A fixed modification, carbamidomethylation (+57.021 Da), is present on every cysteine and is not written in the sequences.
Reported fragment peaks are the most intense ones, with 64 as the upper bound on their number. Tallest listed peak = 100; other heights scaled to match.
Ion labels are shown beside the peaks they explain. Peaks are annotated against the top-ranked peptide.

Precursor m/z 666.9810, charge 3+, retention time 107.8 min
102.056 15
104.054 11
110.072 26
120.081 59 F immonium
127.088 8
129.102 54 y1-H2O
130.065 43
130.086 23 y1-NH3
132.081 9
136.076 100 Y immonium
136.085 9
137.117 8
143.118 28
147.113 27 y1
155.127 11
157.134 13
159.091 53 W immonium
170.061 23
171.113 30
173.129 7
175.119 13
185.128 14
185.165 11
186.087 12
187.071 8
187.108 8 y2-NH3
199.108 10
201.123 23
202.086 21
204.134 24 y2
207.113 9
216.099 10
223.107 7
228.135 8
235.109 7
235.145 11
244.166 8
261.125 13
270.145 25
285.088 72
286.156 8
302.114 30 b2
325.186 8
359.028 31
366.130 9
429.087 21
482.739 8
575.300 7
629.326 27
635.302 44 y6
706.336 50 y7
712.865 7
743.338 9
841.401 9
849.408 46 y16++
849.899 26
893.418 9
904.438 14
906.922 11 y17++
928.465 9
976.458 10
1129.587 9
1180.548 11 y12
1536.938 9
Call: WDPYKQ[+0.9840]GFGNVATNTDGK
How sure: highly likely
Other candidates: n/a
PTMs: deamidation on Q6
Chemical formula: C89H127N23O30
Theoretical neutral mass: 1997.9119 Da
Error: +4.6 ppm
Matched intensity: 42%
Backbone bonds with an ion: 7 of 17
Organism: Homo sapiens
Observed mass: 1997.921 Da

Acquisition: Sample origin: Homo sapiens. Conditions of this sample: material: formalin-fixed paraffin-embedded tumor tissue; clinical group: diffuse large B-cell lymphoma; mixed: patient tumor and super-SILAC cell line standard; extract: tryptic peptides, strong anion exchange fractionation. Enzymatic digestion was performed using trypsin. How were the ions fragmented? By HCD.